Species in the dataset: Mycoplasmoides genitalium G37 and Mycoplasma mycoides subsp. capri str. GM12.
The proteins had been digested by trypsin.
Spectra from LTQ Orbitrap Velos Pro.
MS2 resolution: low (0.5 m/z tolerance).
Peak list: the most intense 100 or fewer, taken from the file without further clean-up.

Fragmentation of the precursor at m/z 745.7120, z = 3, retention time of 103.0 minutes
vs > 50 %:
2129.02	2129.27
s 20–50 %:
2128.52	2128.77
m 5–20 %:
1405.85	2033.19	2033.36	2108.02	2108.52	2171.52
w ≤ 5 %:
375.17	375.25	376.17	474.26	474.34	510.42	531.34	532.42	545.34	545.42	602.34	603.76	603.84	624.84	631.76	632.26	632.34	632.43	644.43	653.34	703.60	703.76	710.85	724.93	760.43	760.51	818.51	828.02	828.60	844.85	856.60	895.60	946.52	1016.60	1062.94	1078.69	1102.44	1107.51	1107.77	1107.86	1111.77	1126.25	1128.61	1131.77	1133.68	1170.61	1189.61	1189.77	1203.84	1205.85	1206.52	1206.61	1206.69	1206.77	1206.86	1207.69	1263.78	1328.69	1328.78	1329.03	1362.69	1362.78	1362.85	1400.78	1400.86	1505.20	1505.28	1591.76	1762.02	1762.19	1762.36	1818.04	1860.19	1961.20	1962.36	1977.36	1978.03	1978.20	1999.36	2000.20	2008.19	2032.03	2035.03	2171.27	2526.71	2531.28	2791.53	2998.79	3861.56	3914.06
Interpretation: (+57.02)-TVSLNDAYDAVGVISQAVNNK, very weak, 35%
Measured neutral mass: 2234.114 Da
Ions assigned: 1978.20 [y19]; 1762.19 [b17]; 1961.20 [y19-NH3]; 1962.36 [y19-NH3 M+1]; 632.34 [b12 2+]; 1362.85 [b13]; 1206.69 [b11]; 1263.78 [b12]